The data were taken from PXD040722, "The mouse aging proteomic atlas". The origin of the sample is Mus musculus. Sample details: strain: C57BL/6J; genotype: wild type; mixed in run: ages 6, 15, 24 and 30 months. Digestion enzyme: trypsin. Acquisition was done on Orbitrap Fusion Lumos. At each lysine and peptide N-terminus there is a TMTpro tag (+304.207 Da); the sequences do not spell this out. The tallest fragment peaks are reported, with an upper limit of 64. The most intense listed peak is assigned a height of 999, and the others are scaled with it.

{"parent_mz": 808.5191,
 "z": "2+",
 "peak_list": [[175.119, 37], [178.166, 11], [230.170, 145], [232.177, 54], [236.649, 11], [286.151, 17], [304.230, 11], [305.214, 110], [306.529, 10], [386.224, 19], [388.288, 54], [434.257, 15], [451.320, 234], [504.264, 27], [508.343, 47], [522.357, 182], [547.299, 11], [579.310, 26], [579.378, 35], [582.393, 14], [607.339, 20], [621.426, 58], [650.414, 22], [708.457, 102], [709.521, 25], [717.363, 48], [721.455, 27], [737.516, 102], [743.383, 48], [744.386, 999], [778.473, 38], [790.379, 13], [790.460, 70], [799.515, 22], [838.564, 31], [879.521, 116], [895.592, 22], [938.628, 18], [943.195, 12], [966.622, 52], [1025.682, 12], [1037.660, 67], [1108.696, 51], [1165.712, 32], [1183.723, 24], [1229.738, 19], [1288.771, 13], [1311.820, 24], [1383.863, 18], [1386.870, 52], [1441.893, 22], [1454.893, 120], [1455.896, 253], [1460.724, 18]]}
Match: KTGAAAGK
Match confidence: 0.99
Also possible: -
Elemental formula: C53[13C]21H129N13[15N]6O19
Theoretical neutral mass: 1615.0239 Da
Precursor mass error: -0.1 ppm
Backbone bonds with an ion: 7 of 7
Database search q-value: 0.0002
Source protein: Histone H1.3 (H1-3, P43277)
Protein positions: 26-33
Organism: Mus musculus
Neutral mass: 1615.024 Da
Fragment ions: cleaved tag 305.214, y1 451.320, y2 508.343, y3 579.378, y4 650.414, a1 709.521, y5 721.455, b1 737.516, y6 778.473, prec-18^2 799.515, b2 838.564, y7 879.521, b3 895.592, a4 938.628, b4 966.622, b5 1037.660, b6 1108.696, b7 1165.712